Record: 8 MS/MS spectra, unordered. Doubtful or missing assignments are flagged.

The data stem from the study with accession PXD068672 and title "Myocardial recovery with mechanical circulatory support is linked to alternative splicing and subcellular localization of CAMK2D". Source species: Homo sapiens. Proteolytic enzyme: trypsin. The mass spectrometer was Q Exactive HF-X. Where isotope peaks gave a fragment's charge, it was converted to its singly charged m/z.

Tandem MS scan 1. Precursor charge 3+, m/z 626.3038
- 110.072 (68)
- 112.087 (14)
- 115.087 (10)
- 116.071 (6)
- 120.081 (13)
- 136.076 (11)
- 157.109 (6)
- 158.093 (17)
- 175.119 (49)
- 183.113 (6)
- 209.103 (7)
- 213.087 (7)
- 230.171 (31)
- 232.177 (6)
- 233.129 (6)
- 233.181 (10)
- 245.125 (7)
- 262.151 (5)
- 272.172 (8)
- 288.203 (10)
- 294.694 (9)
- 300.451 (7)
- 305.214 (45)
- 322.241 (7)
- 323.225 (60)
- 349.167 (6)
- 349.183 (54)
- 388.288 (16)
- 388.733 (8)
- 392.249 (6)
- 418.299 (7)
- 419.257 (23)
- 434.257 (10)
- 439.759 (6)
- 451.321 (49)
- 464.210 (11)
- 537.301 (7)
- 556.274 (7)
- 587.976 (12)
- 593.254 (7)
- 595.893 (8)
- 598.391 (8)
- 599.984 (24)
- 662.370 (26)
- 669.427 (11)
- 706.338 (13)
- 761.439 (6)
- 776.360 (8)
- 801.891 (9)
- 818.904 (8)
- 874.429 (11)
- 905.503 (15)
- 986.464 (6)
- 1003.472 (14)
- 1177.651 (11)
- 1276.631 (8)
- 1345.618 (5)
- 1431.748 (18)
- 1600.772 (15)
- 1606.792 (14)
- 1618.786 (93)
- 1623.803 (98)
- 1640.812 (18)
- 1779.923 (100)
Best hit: [+304.2071]-ISRDEVS[+79.9663]LEDSSR - confident
Mods: a TMTpro tag on the N-terminus and phosphorylation on S7
Share of listed intensity explained: 24%
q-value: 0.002
Taxon: Homo sapiens
Peaks accounted for:
- imm. R-NH3, 112.087
- y1-H2O, 157.109
- y1-NH3, 158.093
- y1, 175.119
- y2-NH3, 245.125
- y2, 262.151
- cleaved tag, 305.214
- y3, 349.183
- b4^2, 388.733
- b1, 418.299
- y4, 464.210
- b7-H3PO4^2, 537.301
- y5, 593.254
- y6, 706.338
- y8-H3PO4, 874.429
- b5, 905.503
- y9-H3PO4, 1003.472

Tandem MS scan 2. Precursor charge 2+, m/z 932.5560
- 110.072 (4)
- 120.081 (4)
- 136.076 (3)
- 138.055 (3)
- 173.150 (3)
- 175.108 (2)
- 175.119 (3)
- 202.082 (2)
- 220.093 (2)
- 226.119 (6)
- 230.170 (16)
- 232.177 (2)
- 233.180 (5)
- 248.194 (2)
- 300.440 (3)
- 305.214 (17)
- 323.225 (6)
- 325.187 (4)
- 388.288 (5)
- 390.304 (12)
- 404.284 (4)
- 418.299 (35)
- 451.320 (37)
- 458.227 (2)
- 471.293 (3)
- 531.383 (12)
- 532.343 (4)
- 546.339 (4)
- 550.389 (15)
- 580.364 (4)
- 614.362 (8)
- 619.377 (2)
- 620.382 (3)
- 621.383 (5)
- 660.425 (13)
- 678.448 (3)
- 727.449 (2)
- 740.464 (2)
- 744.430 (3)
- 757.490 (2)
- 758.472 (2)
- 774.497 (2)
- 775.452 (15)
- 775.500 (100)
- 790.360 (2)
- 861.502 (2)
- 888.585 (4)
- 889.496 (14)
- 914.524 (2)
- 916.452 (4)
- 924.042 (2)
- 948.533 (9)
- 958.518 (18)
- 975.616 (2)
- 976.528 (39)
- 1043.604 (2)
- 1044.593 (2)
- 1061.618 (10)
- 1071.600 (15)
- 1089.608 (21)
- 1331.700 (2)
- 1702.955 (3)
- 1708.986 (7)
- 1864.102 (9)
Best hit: [+304.2071]-ILEDNSIPQVK[+304.2071] - confident
Mods: a TMTpro tag on the N-terminus and a TMTpro tag on K11
Share of listed intensity explained: 76%
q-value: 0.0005
Taxon: Homo sapiens
Peaks accounted for:
- internal NS, 202.082
- internal PQ, 226.119
- cleaved tag, 305.214
- internal PQV, 325.187
- a1, 390.304
- b1, 418.299
- y1, 451.320
- b2, 531.383
- y2, 550.389
- b3, 660.425
- y3, 678.448
- y4-H2O, 757.490
- y4-NH3, 758.472
- b4, 775.452
- y4, 775.500
- a5, 861.502
- y5, 888.585
- b5, 889.496
- parent-NH3^2, 924.042
- a6, 948.533
- b6-H2O, 958.518
- y6, 975.616
- b6, 976.528
- a7, 1061.618
- b7-H2O, 1071.600
- b7, 1089.608
- parent, 1864.102

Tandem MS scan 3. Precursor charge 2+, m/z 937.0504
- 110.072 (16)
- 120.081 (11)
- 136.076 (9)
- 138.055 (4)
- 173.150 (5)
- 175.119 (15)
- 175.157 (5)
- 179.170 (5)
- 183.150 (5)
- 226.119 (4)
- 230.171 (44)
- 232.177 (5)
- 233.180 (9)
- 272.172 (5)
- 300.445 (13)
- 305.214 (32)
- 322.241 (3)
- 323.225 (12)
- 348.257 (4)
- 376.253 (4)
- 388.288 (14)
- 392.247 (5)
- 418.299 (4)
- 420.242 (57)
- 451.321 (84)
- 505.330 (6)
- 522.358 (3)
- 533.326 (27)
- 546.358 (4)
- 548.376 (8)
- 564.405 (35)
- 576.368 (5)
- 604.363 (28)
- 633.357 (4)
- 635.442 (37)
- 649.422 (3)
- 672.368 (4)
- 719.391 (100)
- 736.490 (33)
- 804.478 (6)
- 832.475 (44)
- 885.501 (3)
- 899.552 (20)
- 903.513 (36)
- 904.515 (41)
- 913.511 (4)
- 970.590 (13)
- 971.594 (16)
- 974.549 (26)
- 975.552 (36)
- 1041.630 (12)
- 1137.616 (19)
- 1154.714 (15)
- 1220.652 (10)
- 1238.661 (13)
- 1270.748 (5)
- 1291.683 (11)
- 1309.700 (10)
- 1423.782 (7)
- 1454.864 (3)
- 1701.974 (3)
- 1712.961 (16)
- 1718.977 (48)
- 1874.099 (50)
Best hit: [+304.2071]-DLADLAAYTALK[+304.2071] - confident
Mods: a TMTpro tag on the N-terminus and a TMTpro tag on K12
Share of listed intensity explained: 65%
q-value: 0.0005
Taxon: Homo sapiens
Peaks accounted for:
- imm. Y, 136.076
- cleaved tag, 305.214
- a1, 392.247
- b1, 420.242
- y1, 451.321
- a2, 505.330
- b2, 533.326
- y2, 564.405
- a3, 576.368
- b3, 604.363
- y3, 635.442
- b4, 719.391
- y4, 736.490
- a5, 804.478
- b5, 832.475
- b6-H2O, 885.501
- y5, 899.552
- b6, 903.513
- b6 M+1, 904.515
- y6, 970.590
- b7, 974.549
- y7, 1041.630
- b8, 1137.616
- y8, 1154.714
- b9-H2O, 1220.652
- b9, 1238.661
- b10-H2O, 1291.683
- b10, 1309.700

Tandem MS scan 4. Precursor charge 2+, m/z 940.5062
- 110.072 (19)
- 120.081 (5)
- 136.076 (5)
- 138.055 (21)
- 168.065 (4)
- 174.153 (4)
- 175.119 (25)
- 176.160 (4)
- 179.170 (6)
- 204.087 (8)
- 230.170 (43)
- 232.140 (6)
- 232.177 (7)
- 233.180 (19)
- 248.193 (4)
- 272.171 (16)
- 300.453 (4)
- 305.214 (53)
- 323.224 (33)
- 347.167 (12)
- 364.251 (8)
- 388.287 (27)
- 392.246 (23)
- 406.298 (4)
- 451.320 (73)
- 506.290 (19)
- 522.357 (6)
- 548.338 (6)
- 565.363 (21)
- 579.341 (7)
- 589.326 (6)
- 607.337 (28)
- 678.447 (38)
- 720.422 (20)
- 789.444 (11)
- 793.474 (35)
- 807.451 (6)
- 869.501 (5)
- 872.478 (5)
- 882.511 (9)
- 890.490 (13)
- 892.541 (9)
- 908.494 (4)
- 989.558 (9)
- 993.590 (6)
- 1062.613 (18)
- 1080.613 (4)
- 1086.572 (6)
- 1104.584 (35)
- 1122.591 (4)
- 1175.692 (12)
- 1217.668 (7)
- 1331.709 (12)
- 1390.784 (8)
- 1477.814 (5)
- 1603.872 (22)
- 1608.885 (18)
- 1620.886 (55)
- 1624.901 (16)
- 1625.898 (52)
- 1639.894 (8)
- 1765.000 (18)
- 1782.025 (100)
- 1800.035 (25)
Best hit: [+304.2071]-SNTIS[+79.9663]TVDLNK[+304.2071] - leaning; [+304.2071]-SNTIST[+79.9663]VDLNK[+304.2071] - doubtful
Taxon: Homo sapiens
Peaks accounted for, taking the likeliest candidate:
- cleaved tag, 305.214
- a1, 364.251
- b1, 392.246
- y1, 451.320
- b2, 506.290
- y2-NH3, 548.338
- y2, 565.363
- a3, 579.341
- b3-H2O, 589.326
- b3, 607.337
- y3, 678.447
- b4, 720.422
- b5-H3PO4, 789.444
- y4, 793.474
- b6-H3PO4, 890.490
- y5, 892.541
- b7-H3PO4, 989.558
- y6, 993.590
- y7-H3PO4, 1062.613
- b8-H3PO4, 1104.584
- y8-H3PO4, 1175.692
- b9-H3PO4, 1217.668
- b10-H3PO4, 1331.709
- y10-H3PO4, 1390.784

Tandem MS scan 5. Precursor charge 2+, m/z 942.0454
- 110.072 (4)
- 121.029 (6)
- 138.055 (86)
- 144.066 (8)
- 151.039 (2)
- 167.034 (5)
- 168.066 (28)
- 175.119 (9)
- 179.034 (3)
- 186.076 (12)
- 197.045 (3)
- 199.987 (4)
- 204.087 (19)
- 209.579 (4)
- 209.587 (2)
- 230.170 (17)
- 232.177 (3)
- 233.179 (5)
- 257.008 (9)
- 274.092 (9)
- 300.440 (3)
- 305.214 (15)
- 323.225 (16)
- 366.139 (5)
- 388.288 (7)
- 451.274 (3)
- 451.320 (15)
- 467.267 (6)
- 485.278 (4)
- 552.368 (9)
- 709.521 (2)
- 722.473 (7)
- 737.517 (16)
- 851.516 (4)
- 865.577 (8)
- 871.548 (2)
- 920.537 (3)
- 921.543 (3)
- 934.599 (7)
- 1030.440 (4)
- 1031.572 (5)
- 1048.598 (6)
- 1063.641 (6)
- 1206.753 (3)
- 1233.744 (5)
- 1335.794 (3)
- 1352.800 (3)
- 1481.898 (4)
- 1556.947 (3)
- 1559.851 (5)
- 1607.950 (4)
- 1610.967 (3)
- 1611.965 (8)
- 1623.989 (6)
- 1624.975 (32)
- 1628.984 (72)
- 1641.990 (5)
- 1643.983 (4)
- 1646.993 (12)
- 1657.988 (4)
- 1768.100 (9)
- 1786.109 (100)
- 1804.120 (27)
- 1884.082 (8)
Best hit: [+304.2071]-K[+304.2071]QS[+79.9663]EGLTK[+304.2071] - fairly confident
Mods: a TMTpro tag on the N-terminus, a TMTpro tag on K1, phosphorylation on S3 and a TMTpro tag on K8
Share of listed intensity explained: 15%
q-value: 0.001
Taxon: Homo sapiens
Peaks accounted for:
- cleaved tag, 305.214
- y1, 451.320
- y2, 552.368
- a1, 709.521
- y4, 722.473
- b1, 737.517
- y5, 851.516
- b2, 865.577
- y6-H3PO4, 920.537
- y6-H3PO4 M+1, 921.543
- b3-H3PO4, 934.599
- y7-H3PO4, 1048.598
- b4-H3PO4, 1063.641
- b6-H3PO4, 1233.744

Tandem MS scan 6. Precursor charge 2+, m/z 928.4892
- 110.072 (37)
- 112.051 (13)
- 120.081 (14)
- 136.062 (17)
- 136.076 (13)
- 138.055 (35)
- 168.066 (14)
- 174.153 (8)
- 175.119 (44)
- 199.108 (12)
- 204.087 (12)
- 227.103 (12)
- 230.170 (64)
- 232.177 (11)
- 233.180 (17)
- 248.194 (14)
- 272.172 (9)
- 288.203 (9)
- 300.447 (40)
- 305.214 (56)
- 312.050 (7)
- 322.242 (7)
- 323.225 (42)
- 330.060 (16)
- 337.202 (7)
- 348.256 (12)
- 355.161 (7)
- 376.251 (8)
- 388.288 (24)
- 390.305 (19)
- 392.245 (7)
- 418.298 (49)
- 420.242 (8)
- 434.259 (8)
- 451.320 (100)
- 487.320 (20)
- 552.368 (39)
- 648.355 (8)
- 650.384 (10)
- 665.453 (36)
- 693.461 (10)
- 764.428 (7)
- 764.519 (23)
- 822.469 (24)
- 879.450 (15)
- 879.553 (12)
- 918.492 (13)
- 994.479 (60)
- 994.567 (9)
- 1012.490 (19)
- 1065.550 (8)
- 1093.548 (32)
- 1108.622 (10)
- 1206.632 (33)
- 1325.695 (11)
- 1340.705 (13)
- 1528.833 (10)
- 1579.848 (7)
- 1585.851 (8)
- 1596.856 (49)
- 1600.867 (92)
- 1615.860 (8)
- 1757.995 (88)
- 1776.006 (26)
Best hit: [+304.2071]-LS[+79.9663]YNDDVLTK[+304.2071] - confident
Mods: a TMTpro tag on the N-terminus, phosphorylation on S2 and a TMTpro tag on K10
Share of listed intensity explained: 38%
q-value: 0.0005
Taxon: Homo sapiens
Peaks accounted for:
- imm. Y, 136.076
- cleaved tag, 305.214
- a1, 390.305
- b1, 418.298
- y1, 451.320
- b2-H3PO4, 487.320
- y2, 552.368
- b3-H3PO4, 650.384
- y3, 665.453
- b4-H3PO4, 764.428
- y4, 764.519
- b5-H3PO4, 879.450
- y5, 879.553
- b6-H3PO4, 994.479
- y6, 994.567
- b7-H3PO4, 1093.548
- y7, 1108.622
- b8-H3PO4, 1206.632
- y9-H3PO4, 1340.705

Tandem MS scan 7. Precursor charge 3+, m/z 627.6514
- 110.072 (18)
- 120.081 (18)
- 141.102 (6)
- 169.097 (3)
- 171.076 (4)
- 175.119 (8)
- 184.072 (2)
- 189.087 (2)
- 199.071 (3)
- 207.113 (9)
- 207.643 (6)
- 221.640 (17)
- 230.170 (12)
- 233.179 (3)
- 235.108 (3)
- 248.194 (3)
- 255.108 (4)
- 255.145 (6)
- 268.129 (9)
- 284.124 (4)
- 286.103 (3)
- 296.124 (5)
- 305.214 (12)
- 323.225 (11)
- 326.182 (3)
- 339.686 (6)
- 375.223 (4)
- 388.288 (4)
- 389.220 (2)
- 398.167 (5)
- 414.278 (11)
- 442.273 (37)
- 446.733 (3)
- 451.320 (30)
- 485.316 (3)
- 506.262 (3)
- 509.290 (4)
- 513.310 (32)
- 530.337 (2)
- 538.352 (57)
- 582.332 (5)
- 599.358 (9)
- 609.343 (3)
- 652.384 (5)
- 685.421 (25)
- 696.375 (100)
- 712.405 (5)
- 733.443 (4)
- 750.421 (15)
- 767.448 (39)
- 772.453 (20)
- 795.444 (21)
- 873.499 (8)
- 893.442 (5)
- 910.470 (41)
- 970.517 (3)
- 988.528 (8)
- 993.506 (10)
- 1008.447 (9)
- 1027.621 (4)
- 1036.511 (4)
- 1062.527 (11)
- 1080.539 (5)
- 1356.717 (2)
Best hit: [+304.2071]-HANS[+79.9663]VDTSFSK[+304.2071] - confident
Mods: a TMTpro tag on the N-terminus, phosphorylation on S4 and a TMTpro tag on K11
Share of listed intensity explained: 68%
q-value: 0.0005
Taxon: Homo sapiens
Peaks accounted for:
- imm. H, 110.072
- imm. F, 120.081
- internal TS-H2O, 171.076
- internal TS, 189.087
- internal SF-CO, 207.113
- b1^2, 221.640
- internal SF, 235.108
- cleaved tag, 305.214
- a1, 414.278
- b1, 442.273
- y1, 451.320
- a2, 485.316
- b7-H3PO4^2, 506.262
- b2, 513.310
- y2, 538.352
- a3, 599.358
- b3-H2O, 609.343
- y3, 685.421
- b4-H3PO4, 696.375
- y4, 772.453
- b5-H3PO4, 795.444
- y5, 873.499
- b6-H3PO4, 910.470
- y6-H2O, 970.517
- y6, 988.528
- b6, 1008.447

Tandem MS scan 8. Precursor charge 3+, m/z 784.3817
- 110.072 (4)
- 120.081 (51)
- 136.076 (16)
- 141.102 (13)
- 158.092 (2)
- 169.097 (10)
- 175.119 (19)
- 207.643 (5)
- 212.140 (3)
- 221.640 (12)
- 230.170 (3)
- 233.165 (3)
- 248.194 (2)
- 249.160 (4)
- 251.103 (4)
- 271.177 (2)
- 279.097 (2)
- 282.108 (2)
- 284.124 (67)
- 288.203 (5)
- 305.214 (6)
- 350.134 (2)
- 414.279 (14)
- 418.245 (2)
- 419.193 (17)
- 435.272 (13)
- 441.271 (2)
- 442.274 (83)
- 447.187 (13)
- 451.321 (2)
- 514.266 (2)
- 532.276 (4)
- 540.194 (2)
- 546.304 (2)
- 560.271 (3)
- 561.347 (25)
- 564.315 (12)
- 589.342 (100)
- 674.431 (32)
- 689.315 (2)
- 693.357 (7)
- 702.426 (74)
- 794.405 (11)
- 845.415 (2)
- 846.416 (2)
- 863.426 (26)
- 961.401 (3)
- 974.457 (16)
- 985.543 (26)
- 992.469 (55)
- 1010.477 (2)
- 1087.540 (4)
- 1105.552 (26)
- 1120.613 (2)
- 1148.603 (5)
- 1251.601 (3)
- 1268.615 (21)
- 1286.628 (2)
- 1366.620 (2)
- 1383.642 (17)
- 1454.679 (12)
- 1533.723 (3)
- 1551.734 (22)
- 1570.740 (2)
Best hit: [+304.2071]-HFIPADYLES[+79.9663]TEEFIR - confident
Mods: a TMTpro tag on the N-terminus and phosphorylation on S10
Share of listed intensity explained: 90%
Taxon: Homo sapiens
Peaks accounted for:
- imm. H, 110.072
- imm. F, 120.081
- imm. Y, 136.076
- internal PA-CO, 141.102
- y1-NH3, 158.092
- internal PA, 169.097
- y1, 175.119
- b1^2, 221.640
- internal DY-CO, 251.103
- y2-NH3, 271.177
- internal DY, 279.097
- internal PAD, 284.124
- y2, 288.203
- cleaved tag, 305.214
- internal ADY, 350.134
- a1, 414.279
- y3-NH3, 418.245
- y3, 435.272
- b1, 442.274
- internal PADY, 447.187
- y4-H2O, 546.304
- internal PADYL, 560.271
- a2, 561.347
- y4, 564.315
- b2, 589.342
- a3, 674.431
- internal PADYLE, 689.315
- y5, 693.357
- b3, 702.426
- y6, 794.405
- y7-H3PO4, 863.426
- y7, 961.401
- b6, 985.543
- y8-H3PO4, 992.469
- y9-H3PO4, 1105.552
- a7, 1120.613
- b7, 1148.603
- y10-H3PO4, 1268.615
- y11-H3PO4, 1383.642
- y12-H3PO4, 1454.679
- y13-H3PO4, 1551.734